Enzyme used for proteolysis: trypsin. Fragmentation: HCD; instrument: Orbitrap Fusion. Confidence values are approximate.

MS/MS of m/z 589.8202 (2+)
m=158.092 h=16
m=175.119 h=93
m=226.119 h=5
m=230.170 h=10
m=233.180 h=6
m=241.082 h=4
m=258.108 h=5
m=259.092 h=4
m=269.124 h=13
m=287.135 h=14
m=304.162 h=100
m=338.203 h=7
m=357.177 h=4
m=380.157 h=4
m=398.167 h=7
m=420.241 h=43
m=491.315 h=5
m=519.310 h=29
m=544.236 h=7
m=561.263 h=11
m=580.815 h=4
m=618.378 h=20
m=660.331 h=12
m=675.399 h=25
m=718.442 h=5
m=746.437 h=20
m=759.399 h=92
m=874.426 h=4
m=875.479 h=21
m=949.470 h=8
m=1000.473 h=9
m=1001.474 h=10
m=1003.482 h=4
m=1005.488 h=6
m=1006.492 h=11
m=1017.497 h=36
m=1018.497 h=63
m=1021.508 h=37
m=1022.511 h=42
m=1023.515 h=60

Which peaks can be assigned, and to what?
158.092 = y1-NH3, 175.119 = y1, 241.082 = EE-H2O internal, 258.108 = GAE internal, 259.092 = EE internal, 287.135 = y2-NH3, 304.162 = y2, 357.177 = VGAE internal, 420.241 = b1, 491.315 = a2, 519.310 = b2, 544.236 = y5-NH3, 561.263 = y5, 580.815 = p-H2O++, 618.378 = b3, 660.331 = y6, 675.399 = b4, 718.442 = a5, 746.437 = b5, 759.399 = y7, 875.479 = b6

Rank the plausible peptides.
[TMTpro]-DVVGAEER [0.99]

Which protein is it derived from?
NADH:ubiquinone oxidoreductase subunit V3 (Ndufv3, G3V644), residues 58 to 65.

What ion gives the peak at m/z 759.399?
What appears at m/z 759.399 is y7, namely the last 7 residues (VVGAEER), charge 1+.

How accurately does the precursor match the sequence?
Calculated m/z 589.8205 implies an error of -0.4 ppm.